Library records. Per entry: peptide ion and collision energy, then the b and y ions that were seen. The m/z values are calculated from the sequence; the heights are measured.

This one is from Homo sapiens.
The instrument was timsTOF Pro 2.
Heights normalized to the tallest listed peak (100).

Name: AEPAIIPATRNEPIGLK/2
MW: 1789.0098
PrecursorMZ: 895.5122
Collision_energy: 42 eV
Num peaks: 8
369.177 100 b4
482.261 100 b5
527.355 81 y5
595.345 90 b6
1195.679 79 y11
1308.763 44 y12
1360.722 9 b13
1473.806 9 b14

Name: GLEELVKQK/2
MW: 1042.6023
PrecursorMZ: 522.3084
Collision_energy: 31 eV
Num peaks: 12
275.171 39 y2
300.155 47 b3
403.266 100 y3
429.198 30 b4
502.335 27 y4
542.282 33 b5
615.419 83 y5
641.350 42 b6
744.461 69 y6
769.445 24 b7
873.504 92 y7
897.504 29 b8

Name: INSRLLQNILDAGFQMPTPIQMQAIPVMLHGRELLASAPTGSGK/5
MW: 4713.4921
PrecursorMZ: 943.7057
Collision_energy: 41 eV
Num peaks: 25
470.272 100 b8^2
501.285 40 y11^2
526.814 75 b9^2
546.288 61 y6
640.870 77 b11^2
676.388 61 b12^2
704.357 49 y8
704.899 73 b13^2
775.394 43 y9
778.433 19 b14^2
825.494 54 b7
842.462 50 b15^2
907.983 55 b16^2
939.537 38 b8
961.020 51 y19^2
1017.562 55 y20^2
1052.621 88 b9
1053.080 41 y21^2
1117.110 44 y22^2
1176.131 34 b21^2
1182.630 69 y23^2
1280.732 29 b11
1351.728 28 y26^2
1351.769 50 b12
1450.778 54 y28^2

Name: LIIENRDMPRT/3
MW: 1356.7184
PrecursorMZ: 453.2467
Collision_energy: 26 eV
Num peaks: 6
373.219 8 y3
445.219 70 y7^2
504.260 26 y4
509.740 23 y8^2
566.282 100 y9^2
622.824 48 y10^2

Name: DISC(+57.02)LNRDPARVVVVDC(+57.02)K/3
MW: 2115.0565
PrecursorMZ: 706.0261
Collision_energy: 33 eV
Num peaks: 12
307.143 67 y2
422.170 37 y3
521.239 86 y4
571.821 99 y10^2
707.385 65 y12^2
764.407 41 y13^2
798.420 63 b14^2
847.954 67 b15^2
859.409 36 b7
905.467 100 b16^2
974.436 32 b8
985.483 69 b17^2

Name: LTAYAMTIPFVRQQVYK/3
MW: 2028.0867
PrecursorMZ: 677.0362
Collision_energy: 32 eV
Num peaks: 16
215.139 90 b2
286.176 58 b3
310.176 73 y2
449.239 61 b4
520.277 35 b5
639.372 15 y10^2
651.317 58 b6
689.896 52 y11^2
755.416 71 y12^2
790.935 87 y13^2
821.463 37 y6
872.466 26 y14^2
907.985 99 y15^2
958.509 100 y16^2
1164.652 19 y9
1277.736 36 y10

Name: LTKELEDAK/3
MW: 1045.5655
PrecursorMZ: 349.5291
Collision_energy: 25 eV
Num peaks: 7
218.150 90 y2
333.177 59 y3
415.219 62 b7^2
462.219 70 y4
467.248 100 y8^2
575.304 49 y5
704.346 45 y6

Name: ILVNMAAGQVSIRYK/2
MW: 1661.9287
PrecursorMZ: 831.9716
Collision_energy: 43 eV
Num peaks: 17
227.175 68 b2
310.176 48 y2
326.244 52 b3
466.277 65 y3
571.327 65 b5
579.361 45 y4
666.393 84 y5
713.401 45 b7
765.462 50 y6
893.520 70 y7
950.542 100 y8
997.550 53 b10
1021.579 71 y9
1092.616 37 y10
1223.656 54 y11
1337.699 38 y12
1436.768 33 y13

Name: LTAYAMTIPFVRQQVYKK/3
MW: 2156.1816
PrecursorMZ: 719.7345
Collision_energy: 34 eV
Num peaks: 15
275.208 41 y2
449.239 49 b4
520.277 48 b5
646.877 49 y10^2
703.419 70 y11^2
752.365 42 b7
753.943 100 y12^2
810.932 26 b14^2
819.463 87 y13^2
854.982 78 y14^2
936.514 42 y15^2
972.032 70 y16^2
1006.045 58 b17^2
1022.556 48 y17^2
1292.747 22 y10

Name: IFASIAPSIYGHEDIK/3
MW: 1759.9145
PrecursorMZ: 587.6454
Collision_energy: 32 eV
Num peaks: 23
260.197 31 y2
261.160 47 b2
332.197 20 b3
349.677 47 y6^2
375.224 42 y3
431.209 44 y7^2
504.266 37 y4
531.267 35 y9^2
579.793 100 y10^2
603.350 11 b6
615.312 50 y11^2
641.325 42 y5
698.347 28 y6
715.370 28 y13^2
750.888 21 y14^2
824.422 29 y15^2
861.410 50 y7
974.494 18 y8
1061.526 32 y9
1158.579 48 y10
1229.616 19 y11
1342.700 19 y12
1429.732 22 y13